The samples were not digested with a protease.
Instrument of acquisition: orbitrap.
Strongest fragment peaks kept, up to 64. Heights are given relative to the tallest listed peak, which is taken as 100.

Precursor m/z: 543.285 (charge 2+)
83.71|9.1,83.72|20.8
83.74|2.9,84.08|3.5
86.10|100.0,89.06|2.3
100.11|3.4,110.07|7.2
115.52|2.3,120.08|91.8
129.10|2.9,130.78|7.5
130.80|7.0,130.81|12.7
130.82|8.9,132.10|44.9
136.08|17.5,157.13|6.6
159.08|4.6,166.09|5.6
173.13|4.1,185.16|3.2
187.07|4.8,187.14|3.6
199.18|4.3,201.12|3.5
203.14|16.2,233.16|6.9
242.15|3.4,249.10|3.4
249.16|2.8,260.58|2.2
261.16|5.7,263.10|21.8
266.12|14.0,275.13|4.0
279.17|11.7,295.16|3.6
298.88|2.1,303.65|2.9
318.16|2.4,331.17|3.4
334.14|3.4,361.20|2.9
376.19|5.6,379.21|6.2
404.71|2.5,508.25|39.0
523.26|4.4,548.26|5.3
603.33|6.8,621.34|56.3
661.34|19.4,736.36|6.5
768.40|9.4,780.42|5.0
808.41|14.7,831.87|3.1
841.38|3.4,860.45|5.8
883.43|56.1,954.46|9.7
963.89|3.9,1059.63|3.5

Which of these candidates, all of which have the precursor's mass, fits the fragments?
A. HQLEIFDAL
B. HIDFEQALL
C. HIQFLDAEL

Answer: A
Matched ions (b and y): 10 for A, 3 for B and 3 for C.

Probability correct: 99%
Assignments: L/I immonium (86.10); F immonium (120.08); b5 (621.34); b7 (883.43); y1 (132.10); b4 (508.25); int. FD (263.10); y2 (203.14); b2 (266.12); b8 (954.46); b6 (768.40); H immonium (110.07); int. IF-28 (233.16); b5-18 (603.33); b3 (379.21); int. IF (261.16); int. IFD (376.19); int. DA (187.07); int. DA-28 (159.08); int. FDA (334.14); b2-17 (249.10); int. QL (242.15); b3-18 (361.20); y3 (318.16)